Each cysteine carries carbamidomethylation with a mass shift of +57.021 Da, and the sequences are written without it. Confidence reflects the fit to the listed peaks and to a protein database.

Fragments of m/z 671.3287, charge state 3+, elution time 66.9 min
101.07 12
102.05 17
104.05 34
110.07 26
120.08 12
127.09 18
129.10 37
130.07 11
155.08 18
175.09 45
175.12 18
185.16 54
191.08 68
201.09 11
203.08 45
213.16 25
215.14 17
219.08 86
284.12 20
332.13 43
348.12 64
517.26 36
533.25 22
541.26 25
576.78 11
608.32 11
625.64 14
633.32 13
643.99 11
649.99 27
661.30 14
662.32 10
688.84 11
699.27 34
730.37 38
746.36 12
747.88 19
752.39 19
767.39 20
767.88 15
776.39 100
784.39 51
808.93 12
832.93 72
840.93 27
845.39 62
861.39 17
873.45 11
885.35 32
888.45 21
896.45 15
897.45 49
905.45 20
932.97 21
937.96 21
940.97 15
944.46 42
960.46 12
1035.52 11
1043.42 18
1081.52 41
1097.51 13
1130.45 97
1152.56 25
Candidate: M[Oxidation]AELGTQLAHVDGGVPNMR
Assignment confidence: confident, 99%
Monoisotopic mass: 2010.9615 Da
Precursor mass error: +1.4 ppm
Explained intensity: 55%
Bonds covered: 13 of 18
Observed mass: 2010.964 Da
Peak labels:
776.39 y(15)++
219.08 b(2)
832.93 y(16)++
191.08 a(2)
348.12 b(3)
845.39 y(8)
897.45 y(17)++
944.46 y(9)
1081.52 y(10)
730.37 y(7)
517.26 y(4)
104.05 imm. M
649.99 precursor-CH4SO+++
110.07 imm. H
541.26 y(10)++
1152.56 y(11)
932.97 y(18)++
888.45 y(17)-H2O++
284.12 b(3)-CH4SO
767.39 y(15)-H2O++
747.88 y(14)++
175.12 y(1)
155.08 b(2)-CH4SO
102.05 imm. E
767.88 y(15)-NH3++
633.32 y(12)++
101.07 imm. Q
688.84 y(13)-NH3++
201.09 internal AE
576.78 y(11)++

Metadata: Digestion: trypsin. The measurements used Orbitrap Exploris 480 as the mass spectrometer and HCD for fragmentation.